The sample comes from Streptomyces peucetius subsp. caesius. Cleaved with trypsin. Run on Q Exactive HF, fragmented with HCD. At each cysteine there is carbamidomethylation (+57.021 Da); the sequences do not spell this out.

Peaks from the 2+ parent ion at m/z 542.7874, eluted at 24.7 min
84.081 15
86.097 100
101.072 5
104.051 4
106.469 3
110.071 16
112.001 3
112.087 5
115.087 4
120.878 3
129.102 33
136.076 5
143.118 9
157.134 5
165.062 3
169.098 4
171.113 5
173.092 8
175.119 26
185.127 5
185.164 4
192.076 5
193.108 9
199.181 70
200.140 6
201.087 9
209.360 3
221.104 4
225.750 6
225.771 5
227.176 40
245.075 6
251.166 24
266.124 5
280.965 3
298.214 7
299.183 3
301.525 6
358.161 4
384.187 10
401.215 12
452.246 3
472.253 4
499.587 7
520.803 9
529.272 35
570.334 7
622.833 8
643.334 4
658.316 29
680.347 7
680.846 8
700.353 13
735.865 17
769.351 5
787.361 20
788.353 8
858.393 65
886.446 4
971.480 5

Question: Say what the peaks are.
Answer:
175.119,y1 +R
401.215,y3 +PE
472.253,y4 +A
529.272,y5 +G
658.316,y6 +E
787.361,y7 +E
858.393,y8 +A
971.480,y9 +L
227.176,b2 +IL
298.214,b3 +A
384.187,y3-17
769.351,y7-18
199.181,a2
157.134,int. LA-28
169.098,int. AP
173.092,int. AE-28
185.127,int. LA
201.087,int. AE
86.097,L/I immonium
112.087,R-17 immonium

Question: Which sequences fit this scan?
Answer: ILAEEGAPER [99%]

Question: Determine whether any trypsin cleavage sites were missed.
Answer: It has none.

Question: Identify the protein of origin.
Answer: TatD family hydrolase (OGH68_14575, A0ABY6I6F9), residues 185 to 194.

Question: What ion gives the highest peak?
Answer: The annotation at m/z 86.097 is L/I immonium, which stands for the immonium ion of leucine or isoleucine.